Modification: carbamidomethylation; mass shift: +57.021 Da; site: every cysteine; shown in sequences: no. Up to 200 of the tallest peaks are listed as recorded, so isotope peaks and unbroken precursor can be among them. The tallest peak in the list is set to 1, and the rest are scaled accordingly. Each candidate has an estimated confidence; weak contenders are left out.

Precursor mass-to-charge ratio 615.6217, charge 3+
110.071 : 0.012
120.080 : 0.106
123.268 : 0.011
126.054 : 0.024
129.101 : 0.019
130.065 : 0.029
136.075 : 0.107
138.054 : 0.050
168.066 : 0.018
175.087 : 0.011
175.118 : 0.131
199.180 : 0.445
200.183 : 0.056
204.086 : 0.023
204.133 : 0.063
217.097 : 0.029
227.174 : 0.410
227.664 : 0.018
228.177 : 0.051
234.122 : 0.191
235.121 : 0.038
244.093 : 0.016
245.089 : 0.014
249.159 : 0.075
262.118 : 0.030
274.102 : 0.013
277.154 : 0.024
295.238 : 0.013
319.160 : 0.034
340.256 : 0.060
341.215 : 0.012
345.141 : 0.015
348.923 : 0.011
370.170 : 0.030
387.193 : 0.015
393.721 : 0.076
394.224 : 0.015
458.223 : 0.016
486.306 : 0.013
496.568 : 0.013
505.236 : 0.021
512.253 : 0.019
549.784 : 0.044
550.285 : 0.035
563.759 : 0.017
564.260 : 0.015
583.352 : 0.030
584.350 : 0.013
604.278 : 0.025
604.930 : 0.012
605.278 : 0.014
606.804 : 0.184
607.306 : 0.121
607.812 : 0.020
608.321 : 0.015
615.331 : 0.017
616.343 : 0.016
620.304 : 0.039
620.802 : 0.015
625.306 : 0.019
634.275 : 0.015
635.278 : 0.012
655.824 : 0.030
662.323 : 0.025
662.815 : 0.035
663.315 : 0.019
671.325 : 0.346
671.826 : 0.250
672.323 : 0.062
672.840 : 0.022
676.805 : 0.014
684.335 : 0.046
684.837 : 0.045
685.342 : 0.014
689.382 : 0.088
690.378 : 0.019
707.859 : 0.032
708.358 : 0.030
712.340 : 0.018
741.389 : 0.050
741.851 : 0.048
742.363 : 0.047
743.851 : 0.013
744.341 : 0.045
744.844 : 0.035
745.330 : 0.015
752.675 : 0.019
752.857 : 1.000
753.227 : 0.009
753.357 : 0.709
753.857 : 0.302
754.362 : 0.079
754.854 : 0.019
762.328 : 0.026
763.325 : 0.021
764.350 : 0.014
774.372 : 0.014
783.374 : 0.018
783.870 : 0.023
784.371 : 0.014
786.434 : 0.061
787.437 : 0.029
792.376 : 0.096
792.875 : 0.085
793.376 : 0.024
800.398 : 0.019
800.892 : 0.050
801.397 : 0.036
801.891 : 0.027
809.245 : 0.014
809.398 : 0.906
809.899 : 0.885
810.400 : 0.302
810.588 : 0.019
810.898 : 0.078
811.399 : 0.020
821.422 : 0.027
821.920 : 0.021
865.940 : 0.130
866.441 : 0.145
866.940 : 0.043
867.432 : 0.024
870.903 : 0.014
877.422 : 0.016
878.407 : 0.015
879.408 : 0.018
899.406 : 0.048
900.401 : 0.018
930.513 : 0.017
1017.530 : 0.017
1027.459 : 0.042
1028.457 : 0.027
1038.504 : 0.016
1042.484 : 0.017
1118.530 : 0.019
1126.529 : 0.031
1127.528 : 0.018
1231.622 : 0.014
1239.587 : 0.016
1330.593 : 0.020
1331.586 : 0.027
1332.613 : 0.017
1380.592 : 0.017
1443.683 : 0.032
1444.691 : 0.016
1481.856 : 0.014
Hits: {"NFTDGALVQHQEWDGK": "confident, 99%"}
Molecular formula: C81H117N23O27; Monoisotopic mass: 1843.8489 Da; Precursor error: -3.1 ppm; Matched intensity: 13%; Backbone bonds with an ion: 13 of 15; Observed mass: 1843.843 Da; Peptide ends: one end was not made by the enzyme; Order taken from the database: N1-F2, G15-K16
Interpreted peaks:
110.071	immonium H
120.080	immonium F
129.101	y1-H2O+
204.133	y2+
234.122	a2+
245.089	b2-NH3+
262.118	b2+
319.160	y3+
505.236	y4+
563.759	y9++
564.260	y9++ isotope
620.304	y10++
620.802	y10++ isotope
634.275	y5+
635.278	y5+ isotope
655.824	y11++
684.335	y12++
684.837	y12++ isotope
685.342	y12++ 2nd isotope
741.851	y13++
744.341	y6-H2O+
762.328	y6+
763.325	y6+ isotope
783.374	y14-H2O++
783.870	y14-NH3++
784.371	y14-NH3++ isotope
792.376	y14++
792.875	y14++ isotope
793.376	y14++ 2nd isotope
800.398	b8-H2O+
899.406	y7+
1027.459	y8+
1028.457	y8+ isotope
1126.529	y9+
1127.528	y9+ isotope
1239.587	y10+

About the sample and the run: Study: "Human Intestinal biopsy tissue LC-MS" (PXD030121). Sampled organism(s): Homo sapiens. Recorded for this sample: material: colon biopsy tissue; clinical group: severe ulcerative colitis; treatment: none (no infliximab history). Peptides were produced with trypsin as the protease. Spectra from Orbitrap Exploris 480, fragmentation method HCD.